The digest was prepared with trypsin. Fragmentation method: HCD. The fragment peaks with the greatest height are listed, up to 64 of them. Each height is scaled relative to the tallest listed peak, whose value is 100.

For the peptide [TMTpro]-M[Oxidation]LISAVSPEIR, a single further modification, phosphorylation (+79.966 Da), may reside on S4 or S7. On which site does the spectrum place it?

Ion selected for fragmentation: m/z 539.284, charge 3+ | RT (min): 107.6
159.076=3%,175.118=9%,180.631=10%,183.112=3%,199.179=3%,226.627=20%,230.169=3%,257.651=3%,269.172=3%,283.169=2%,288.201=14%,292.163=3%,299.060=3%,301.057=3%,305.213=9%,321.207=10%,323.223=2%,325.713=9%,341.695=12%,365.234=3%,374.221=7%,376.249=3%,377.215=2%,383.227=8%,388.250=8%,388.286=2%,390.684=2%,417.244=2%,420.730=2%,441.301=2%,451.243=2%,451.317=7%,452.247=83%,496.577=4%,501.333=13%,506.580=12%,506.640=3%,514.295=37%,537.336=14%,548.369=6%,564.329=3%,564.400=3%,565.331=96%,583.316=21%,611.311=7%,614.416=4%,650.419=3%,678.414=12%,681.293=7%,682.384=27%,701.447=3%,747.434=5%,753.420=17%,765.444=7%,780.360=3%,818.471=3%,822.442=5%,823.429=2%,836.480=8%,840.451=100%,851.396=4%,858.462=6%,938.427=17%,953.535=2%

Checked against y5 at 681.293, b4 at 765.444 and b5 at 836.480: S7 fits, no fit for S4. S7 bears the modification, and the peptide is [TMTpro]-M[Oxidation]LISAVS[Phospho]PEIR.

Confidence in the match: 0.99
Marked peaks: 175.118 -> y1; 288.201 -> y2; 417.244 -> y3; 514.295 -> y4; 257.651 -> y4++; 681.293 -> y5; 780.360 -> y6; 390.684 -> y6++; 851.396 -> y7; 938.427 -> y8; 452.247 -> b1; 565.331 -> b2; 678.414 -> b3; 765.444 -> b4; 836.480 -> b5; 583.316 -> y5-H3PO4; 292.163 -> y5-H3PO4++; 682.384 -> y6-H3PO4; 341.695 -> y6-H3PO4++; 753.420 -> y7-H3PO4; 377.215 -> y7-H3PO4++; 840.451 -> y8-H3PO4; 420.730 -> y8-H3PO4++; 953.535 -> y9-H3PO4; 501.333 -> b2-CH4SO; 614.416 -> b3-CH4SO; 701.447 -> b4-CH4SO; 747.434 -> b4-H2O; 818.471 -> b5-H2O; 537.336 -> a2; 650.419 -> a3; 159.076 -> internal SA; 305.213 -> cleaved tag